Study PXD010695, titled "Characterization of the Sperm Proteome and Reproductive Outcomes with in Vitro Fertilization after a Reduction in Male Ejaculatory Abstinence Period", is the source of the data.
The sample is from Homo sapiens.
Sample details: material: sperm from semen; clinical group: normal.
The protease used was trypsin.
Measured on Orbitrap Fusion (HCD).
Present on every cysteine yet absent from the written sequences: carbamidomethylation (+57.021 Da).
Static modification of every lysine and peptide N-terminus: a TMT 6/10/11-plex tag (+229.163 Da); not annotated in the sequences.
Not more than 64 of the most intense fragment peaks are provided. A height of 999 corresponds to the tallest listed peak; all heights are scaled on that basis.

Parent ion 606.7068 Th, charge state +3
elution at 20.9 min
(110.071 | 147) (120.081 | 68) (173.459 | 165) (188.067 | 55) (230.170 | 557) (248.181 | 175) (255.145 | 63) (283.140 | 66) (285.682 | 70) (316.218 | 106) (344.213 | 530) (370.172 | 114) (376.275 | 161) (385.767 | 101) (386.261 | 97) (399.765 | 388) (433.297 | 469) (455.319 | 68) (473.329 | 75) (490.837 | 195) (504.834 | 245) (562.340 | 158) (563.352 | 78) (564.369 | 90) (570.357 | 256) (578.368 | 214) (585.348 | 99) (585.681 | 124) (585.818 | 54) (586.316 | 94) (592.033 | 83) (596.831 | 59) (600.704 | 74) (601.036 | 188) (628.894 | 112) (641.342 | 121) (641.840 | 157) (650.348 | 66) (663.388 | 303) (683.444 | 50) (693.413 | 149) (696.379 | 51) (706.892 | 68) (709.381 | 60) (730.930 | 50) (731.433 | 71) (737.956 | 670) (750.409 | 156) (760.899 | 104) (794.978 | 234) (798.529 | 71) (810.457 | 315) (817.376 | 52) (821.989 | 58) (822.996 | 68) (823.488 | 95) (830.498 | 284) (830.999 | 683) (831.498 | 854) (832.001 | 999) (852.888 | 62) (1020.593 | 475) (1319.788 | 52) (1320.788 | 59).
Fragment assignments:
m/z 376.28: y1 +K
m/z 433.30: y2 +G
m/z 562.34: y3 +E
m/z 663.39: y4 +T
m/z 810.46: y5 +F
m/z 1020.59: y7 +PI
m/z 737.96: y9(2+) +PK
m/z 344.21: b1 +N
m/z 798.53: b3 +PK
m/z 399.77: b3(2+)
m/z 504.83: b5(2+) +PI
m/z 578.37: b6(2+) +F
m/z 628.89: b7(2+) +T
m/z 693.41: b8(2+) +E
m/z 316.22: a1
m/z 600.70: precursor-18(3+)
m/z 601.04: precursor-17(3+)
m/z 120.08: F immonium
m/z 230.17: tag ion
Candidate: NPKPIFTEGK, 0.99
Modifications: only the fixed ones | Molecular formula: C76[13C]12H143N16[15N]3O21 | Precursor error: -1.9 ppm | Bonds covered: 7 of 9 | Observed mass: 1817.099 Da